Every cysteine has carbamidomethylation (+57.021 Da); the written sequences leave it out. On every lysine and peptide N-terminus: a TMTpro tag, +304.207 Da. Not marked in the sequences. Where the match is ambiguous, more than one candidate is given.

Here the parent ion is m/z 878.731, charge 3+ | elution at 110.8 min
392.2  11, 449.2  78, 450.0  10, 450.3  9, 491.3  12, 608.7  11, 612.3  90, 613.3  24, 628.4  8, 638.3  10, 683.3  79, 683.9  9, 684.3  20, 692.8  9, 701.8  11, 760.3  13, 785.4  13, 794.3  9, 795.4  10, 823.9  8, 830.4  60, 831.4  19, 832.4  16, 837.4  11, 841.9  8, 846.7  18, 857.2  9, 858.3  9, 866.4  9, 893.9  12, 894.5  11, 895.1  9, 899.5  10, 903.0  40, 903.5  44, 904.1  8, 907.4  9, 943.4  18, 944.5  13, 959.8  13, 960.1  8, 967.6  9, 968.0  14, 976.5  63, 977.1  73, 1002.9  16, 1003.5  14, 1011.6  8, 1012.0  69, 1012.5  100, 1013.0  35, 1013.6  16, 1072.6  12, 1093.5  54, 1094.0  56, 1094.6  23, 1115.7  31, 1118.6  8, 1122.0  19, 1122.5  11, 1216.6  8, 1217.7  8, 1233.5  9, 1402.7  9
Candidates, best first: {"WFFNSETGECELFAYGGCR": 0.99}
Chemical formula: C112[13C]7H165N27[15N]2O35S2; Monoisotopic mass: 2633.1640 Da; Matched intensity: 57%; Bond coverage: 14 of 18; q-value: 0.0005; From protein: Serine peptidase inhibitor, Kunitz type 3 (SPINT3, G7N4Q1); Location: 52-70; Organism: Macaca mulatta
Annotation:
392.2,y3
449.2,y4
491.3,b1
612.3,y5
613.3,y5 isotope
638.3,b2
683.3,y6
692.8,b9-H2O++
701.8,b9++
760.3,y13++
785.4,b3
830.4,y7
831.4,y7 isotope
837.4,b11-H2O++
846.7,b11++
893.9,b12-H2O++
899.5,b4
903.0,b12++
943.4,y8
944.5,y8 isotope
967.6,b13-H2O++
976.5,b13++
1002.9,b14-H2O++
1012.0,b14++
1072.6,y9
1093.5,b15++
1115.7,b6
1122.0,b16++
1216.6,b7
1402.7,b9

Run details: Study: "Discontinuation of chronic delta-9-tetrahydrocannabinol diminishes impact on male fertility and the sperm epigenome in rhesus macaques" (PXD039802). This one is from Macaca mulatta. Adult male rhesus macaques consumed daily THC edibles with stepwise dose increases, then stopped THC; each animal served as its own control. Seminal fluid was sampled before THC, at moderate and heavy THC doses, and after discontinuation, and compared by TMT quantitative proteomics. Protein digestion was performed with trypsin. Run on Orbitrap Fusion. The fragment scans are low resolution (about ±0.5 m/z).